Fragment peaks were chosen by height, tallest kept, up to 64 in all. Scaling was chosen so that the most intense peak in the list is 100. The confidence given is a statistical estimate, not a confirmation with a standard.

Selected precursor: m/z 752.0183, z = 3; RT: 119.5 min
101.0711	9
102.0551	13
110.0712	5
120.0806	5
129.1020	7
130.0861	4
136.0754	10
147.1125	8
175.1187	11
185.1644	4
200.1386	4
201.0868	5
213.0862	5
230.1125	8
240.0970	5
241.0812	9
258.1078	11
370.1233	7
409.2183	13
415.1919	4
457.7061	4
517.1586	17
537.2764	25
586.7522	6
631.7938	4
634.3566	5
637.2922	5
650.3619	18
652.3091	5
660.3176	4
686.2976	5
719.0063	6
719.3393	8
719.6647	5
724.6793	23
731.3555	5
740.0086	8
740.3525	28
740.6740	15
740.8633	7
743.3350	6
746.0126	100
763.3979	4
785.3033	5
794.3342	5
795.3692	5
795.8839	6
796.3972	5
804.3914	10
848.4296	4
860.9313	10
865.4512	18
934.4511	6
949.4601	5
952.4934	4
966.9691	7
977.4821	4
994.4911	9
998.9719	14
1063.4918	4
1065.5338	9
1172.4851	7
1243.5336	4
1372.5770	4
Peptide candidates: {"QEEM[Oxidation]LQREEAENTLQSFR": "99%"}
Modified residues: oxidation on M4
Formula: C92H148N28O36S
Intensity explained: 66%
Bonds covered: 12 of 17
Species: Homo sapiens
Neutral mass: 2253.033 Da
Order not fixed by the main ion series: Q6-E9, N12-T13, S16-F17
Annotation: 101.0711 a1; 102.0551 imm(E); 120.0806 imm(F); 175.1187 y1; 201.0868 internal EA; 230.1125 a2; 240.0970 b2-H2O; 241.0812 b2-NH3; 258.1078 b2; 370.1233 b3-NH3; 409.2183 y3; 415.1919 internal REE; 457.7061 b7-NH3++; 517.1586 b4-NH3; 537.2764 y4; 586.7522 b9-NH3++; 650.3619 y5; 686.2976 b11-H2O++; 731.3555 y12-H2O++; 746.0126 p-H2O+++; 794.3342 b13-NH3++; 795.8839 y13-NH3++; 804.3914 y13++; 848.4296 y7-NH3; 860.9313 y14++; 865.4512 y7; 934.4511 y15++; 966.9691 y16-CH4SO++; 994.4911 y8; 998.9719 y16++; 1063.4918 y17++; 1065.5338 y9; 1172.4851 b9-NH3; 1243.5336 b10-NH3; 1372.5770 b11-NH3

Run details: The sample is from Homo sapiens. Experimental condition: material: cell line; strain: 59M. The peptide ions were fragmented by HCD.